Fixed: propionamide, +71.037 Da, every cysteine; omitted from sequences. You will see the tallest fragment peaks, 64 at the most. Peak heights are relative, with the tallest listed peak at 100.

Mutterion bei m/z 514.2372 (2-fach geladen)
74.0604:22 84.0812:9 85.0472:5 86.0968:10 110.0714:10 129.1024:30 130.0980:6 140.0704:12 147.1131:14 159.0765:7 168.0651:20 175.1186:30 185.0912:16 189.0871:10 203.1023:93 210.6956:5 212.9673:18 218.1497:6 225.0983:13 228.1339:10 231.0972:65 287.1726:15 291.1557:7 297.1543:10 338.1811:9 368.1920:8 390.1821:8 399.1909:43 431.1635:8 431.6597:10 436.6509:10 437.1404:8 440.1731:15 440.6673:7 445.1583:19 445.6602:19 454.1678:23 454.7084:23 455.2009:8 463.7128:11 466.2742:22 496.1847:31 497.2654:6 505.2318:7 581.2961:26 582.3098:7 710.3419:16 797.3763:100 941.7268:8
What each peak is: 175.12: y1; 338.18: y2; 466.27: y3; 581.30: y4; 291.16: y4++; 710.34: y5; 797.38: y6; 399.19: y6++; 463.71: y7++; 231.10: b2; 390.18: y6-H2O++; 454.71: y7-H2O++; 455.20: y7-NH3++; 74.06: a1; 203.10: a2; 505.23: precursor-H2O++; 84.08: imm(K-NH3)
Top hit: TESEDKYR
How sure: firm
Formula: C42H66N12O18 | Precursor error: -1.9 ppm | Explained intensity: 56% | Cleavage: one end was not made by the enzyme

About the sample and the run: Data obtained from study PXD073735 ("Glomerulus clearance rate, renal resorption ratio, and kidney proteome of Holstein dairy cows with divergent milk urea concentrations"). Source species: Bos taurus. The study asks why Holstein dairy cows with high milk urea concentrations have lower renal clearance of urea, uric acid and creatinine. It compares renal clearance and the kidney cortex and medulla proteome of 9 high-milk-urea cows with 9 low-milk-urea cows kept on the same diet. For digestion, trypsin was used. Mass spectrometer used: Q Exactive HF.